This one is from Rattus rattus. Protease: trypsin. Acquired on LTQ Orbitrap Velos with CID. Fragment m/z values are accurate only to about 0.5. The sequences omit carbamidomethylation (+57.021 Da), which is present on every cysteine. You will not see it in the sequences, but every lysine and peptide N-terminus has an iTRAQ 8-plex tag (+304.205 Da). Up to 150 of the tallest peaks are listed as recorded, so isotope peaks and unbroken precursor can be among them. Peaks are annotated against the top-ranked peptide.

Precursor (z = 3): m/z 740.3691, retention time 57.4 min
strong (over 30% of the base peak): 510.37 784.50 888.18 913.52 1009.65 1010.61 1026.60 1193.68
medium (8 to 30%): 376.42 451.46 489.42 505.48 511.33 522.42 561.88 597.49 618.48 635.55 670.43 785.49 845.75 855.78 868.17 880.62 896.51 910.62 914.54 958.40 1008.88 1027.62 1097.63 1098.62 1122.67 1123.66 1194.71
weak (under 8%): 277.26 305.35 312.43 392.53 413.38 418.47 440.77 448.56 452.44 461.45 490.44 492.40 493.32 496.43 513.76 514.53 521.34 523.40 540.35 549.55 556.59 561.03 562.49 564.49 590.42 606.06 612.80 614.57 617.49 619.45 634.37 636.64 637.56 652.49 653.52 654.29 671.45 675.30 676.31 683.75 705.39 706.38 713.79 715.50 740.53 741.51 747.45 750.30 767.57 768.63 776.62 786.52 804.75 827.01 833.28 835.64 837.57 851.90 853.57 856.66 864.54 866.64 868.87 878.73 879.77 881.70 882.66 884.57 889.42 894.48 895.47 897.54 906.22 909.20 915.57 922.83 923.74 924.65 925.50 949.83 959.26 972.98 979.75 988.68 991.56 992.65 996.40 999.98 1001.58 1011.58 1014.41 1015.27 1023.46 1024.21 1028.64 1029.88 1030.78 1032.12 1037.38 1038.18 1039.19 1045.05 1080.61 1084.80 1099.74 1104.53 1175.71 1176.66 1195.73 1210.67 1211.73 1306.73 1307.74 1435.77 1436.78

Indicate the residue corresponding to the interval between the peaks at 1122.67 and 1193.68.
For a gap of 71.01, the match is alanine (A), with residue mass 71.04.

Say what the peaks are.
413.38 y_3
510.37 y_4
670.43 y_5
784.50 y_6
913.52 y_7
1026.60 y_8
1097.63 y_9
1210.67 y_10
376.42 b_1
489.42 b_2
618.48 b_3
880.62 b_5
1009.65 b_6
1122.67 b_7
561.88 b_7^2
1193.68 b_8
855.78 b_12^2
492.40 y_4-H2O
896.51 y_7-NH3
715.50 b_4-H2O
461.45 a_2
490.44 b_2 13C
511.33 y_4 13C
619.45 b_3 13C
671.45 y_5 13C
785.49 y_6 13C
881.70 b_5 13C
897.54 y_7-NH3 13C
914.54 y_7 13C
1010.61 b_6 13C
1027.62 y_8 13C
1098.62 y_9 13C
1123.66 b_7 13C
1194.71 b_8 13C
1211.73 y_10 13C

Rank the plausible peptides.
AIEDFELALENCPTHR, 99%

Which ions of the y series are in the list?
y3, y4, y5, y6, y7, y8, y9 and y10.

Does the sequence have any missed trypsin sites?
None.

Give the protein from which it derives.
Tetratricopeptide repeat domain 14 (Predicted), isoform CRA_c (Ttc14, A6IHS1, Rattus norvegicus), residues 359 to 374; it is shared, with other genes numbering 1.

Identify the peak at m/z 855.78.
The annotation at m/z 855.78 is b_12^2, which stands for the first 12 residues (AIEDFELALENC), charge 2+.